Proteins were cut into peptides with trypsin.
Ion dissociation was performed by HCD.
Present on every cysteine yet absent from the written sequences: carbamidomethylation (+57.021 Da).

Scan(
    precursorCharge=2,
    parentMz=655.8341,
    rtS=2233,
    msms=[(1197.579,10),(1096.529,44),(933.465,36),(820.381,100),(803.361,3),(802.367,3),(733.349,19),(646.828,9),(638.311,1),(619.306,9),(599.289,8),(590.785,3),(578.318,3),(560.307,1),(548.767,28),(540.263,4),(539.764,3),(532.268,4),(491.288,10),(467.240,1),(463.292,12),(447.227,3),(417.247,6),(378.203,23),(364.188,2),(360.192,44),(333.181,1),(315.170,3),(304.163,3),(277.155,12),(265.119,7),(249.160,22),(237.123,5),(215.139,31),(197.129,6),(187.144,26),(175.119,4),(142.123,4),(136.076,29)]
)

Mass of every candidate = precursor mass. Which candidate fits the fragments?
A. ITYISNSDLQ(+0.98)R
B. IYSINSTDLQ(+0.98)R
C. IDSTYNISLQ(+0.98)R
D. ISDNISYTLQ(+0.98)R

Option A: ITYISNSDLQ(+0.98)R. b and y ions matched to peaks: 17 for A, 8 for B, 5 for C and 5 for D.

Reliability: confident
Ion assignments:
Y immonium: 136.08
y1: 175.12
a2: 187.14
b2-H2O: 197.13
b2: 215.14
internal TY-CO: 237.12
internal YI-CO: 249.16
internal TY: 265.12
internal YI: 277.16
y2: 304.16
b3-H2O: 360.19
internal YIS: 364.19
b3: 378.20
y3: 417.25
a4: 463.29
y8²⁺: 467.24
b4: 491.29
y4: 532.27
y9-H2O²⁺: 539.76
y9²⁺: 548.77
b5-H2O: 560.31
b5: 578.32
y10²⁺: 599.29
y5: 619.31
precursor-H2O²⁺: 646.83
y6: 733.35
y7-H2O: 802.37
y7-NH3: 803.36
y7: 820.38
y8: 933.47
y9: 1096.53
y10: 1197.58